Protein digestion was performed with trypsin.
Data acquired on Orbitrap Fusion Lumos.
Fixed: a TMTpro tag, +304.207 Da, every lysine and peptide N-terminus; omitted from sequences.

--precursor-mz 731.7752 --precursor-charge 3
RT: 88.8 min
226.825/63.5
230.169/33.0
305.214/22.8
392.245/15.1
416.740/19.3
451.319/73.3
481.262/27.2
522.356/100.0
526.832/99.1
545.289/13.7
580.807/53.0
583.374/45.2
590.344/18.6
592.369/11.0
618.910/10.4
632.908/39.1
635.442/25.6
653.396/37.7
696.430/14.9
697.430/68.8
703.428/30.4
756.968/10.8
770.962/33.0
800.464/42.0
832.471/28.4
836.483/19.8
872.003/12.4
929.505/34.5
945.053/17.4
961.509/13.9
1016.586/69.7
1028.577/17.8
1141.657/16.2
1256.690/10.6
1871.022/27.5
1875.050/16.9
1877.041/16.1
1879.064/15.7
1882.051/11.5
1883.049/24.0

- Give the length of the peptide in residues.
  A total of 11 residues.

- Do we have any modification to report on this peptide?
  No, nothing to report.

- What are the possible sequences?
  1. SLKDLVEFMAK (prob. 0.99)

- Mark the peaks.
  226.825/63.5 [none]
230.169/33.0 [none]
305.214/22.8 [cleaved tag]
392.245/15.1 [b1]
416.740/19.3 [none]
451.319/73.3 [y1]
481.262/27.2 [none]
522.356/100.0 [y2]
526.832/99.1 [b4^2]
545.289/13.7 [none]
580.807/53.0 [none]
583.374/45.2 [b5^2]
590.344/18.6 [none]
592.369/11.0 [none]
618.910/10.4 [none]
632.908/39.1 [b6^2]
635.442/25.6 [none]
653.396/37.7 [y3]
696.430/14.9 [none]
697.430/68.8 [b7^2]
703.428/30.4 [none]
756.968/10.8 [none]
770.962/33.0 [b8^2]
800.464/42.0 [y4]
832.471/28.4 [none]
836.483/19.8 [b9^2]
872.003/12.4 [b10^2]
929.505/34.5 [y5]
945.053/17.4 [none]
961.509/13.9 [none]
1016.586/69.7 [none]
1028.577/17.8 [y6]
1141.657/16.2 [y7]
1256.690/10.6 [y8]
1871.022/27.5 [none]
1875.050/16.9 [none]
1877.041/16.1 [none]
1879.064/15.7 [none]
1882.051/11.5 [none]
1883.049/24.0 [none]

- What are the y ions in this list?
  y1, y2, y3, y4, y5, y6, y7 and y8.

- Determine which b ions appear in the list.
  b1, b4, b5, b6, b7, b8, b9 and b10.

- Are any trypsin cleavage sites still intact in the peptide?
  n = 1; after K3.